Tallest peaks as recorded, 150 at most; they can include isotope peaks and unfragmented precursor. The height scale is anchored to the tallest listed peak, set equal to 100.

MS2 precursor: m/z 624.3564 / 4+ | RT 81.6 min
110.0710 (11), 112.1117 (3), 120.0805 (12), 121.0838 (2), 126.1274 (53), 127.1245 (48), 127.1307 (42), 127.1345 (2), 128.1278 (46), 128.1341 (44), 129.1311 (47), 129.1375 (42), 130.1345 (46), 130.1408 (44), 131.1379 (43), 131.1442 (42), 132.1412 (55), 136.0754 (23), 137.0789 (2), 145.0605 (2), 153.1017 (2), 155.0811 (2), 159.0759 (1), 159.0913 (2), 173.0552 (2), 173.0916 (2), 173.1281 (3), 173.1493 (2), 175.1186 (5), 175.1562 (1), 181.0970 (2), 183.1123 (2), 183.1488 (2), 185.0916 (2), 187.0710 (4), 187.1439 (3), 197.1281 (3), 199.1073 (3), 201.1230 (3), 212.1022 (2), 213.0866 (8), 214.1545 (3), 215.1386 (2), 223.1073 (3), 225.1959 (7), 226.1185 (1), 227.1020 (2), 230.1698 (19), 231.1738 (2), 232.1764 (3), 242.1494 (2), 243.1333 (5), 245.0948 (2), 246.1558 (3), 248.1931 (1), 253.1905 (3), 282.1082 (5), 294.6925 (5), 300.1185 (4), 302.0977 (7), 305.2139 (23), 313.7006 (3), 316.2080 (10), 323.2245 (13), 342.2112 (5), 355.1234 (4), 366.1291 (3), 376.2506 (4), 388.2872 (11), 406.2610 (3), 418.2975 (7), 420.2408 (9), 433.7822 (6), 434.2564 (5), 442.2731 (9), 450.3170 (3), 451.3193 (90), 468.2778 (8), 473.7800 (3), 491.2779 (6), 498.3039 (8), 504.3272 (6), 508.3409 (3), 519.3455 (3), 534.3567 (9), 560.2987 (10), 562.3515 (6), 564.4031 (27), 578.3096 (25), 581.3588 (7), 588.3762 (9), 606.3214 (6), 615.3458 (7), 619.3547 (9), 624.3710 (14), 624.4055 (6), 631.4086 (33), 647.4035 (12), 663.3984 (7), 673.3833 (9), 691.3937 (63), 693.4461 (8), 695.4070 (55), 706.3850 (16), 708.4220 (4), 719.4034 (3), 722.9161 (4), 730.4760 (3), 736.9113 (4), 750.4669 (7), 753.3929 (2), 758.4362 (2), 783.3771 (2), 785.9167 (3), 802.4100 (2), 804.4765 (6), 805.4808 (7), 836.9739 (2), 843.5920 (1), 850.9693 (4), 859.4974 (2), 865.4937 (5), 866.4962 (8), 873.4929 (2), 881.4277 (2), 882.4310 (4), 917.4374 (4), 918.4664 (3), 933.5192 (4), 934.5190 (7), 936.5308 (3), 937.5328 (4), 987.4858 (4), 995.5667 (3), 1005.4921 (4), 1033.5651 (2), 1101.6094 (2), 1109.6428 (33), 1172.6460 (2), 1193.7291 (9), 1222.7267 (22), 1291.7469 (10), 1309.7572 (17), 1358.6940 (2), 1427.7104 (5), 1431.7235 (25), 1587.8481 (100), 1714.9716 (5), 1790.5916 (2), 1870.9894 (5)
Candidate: [TMTpro]-EK[TMTpro]ENLSYDLVPM[Oxidation]K[TMTpro] [firm, 99%]
Modifications: a TMTpro tag on the N-terminus, a TMTpro tag on K2, oxidation on M12 and a TMTpro tag on K13 | Elemental formula: C93[13C]21H187N19[15N]6O33S | Calculated mass: 2493.3970 Da | Explained intensity: 60% | Residues whose order the peaks leave open: P11-M12
Assigned peaks: 126.1274 tag reporter | 127.1245 tag reporter | 127.1307 tag reporter | 127.1345 tag reporter | 128.1278 tag reporter | 128.1341 tag reporter | 129.1311 tag reporter | 129.1375 tag reporter | 130.1345 tag reporter | 130.1408 tag reporter | 131.1379 tag reporter | 131.1442 tag reporter | 132.1412 tag reporter | 136.0754 immonium Y | 137.0789 immonium Y 13C | 305.2139 whole tag | 366.1291 internal SYD | 406.2610 a1 | 433.7822 b2(2+) | 434.2564 b1 | 451.3193 y1 | 498.3039 b3(2+) | 534.3567 y2-CH4SO | 631.4086 y3-CH4SO | 695.4070 y3 | 730.4760 y4-CH4SO | 736.9113 b7(2+) | 785.9167 b8-NH3(2+) | 850.9693 b9(2+) | 1109.6428 b4 | 1222.7267 b5 | 1291.7469 b6-H2O | 1309.7572 b6 | 1587.8481 b8
Likely also present: [TMTpro]-TLQPELDALHK[TMTpro] [z=3] - 519.3455 b2 | 588.3762 y2 | 647.4035 b3 | 873.4929 b5 | 1101.6094 b7 | 1172.6460 b8

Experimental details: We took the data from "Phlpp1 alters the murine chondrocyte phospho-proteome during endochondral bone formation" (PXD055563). The sample derives from Mus musculus. Conditions of this sample: material: chondrocytes; extract: total protein (unenriched); fraction: 05. Enzymatic digestion was performed using trypsin. The experiment used Orbitrap Fusion Lumos as its mass spectrometer.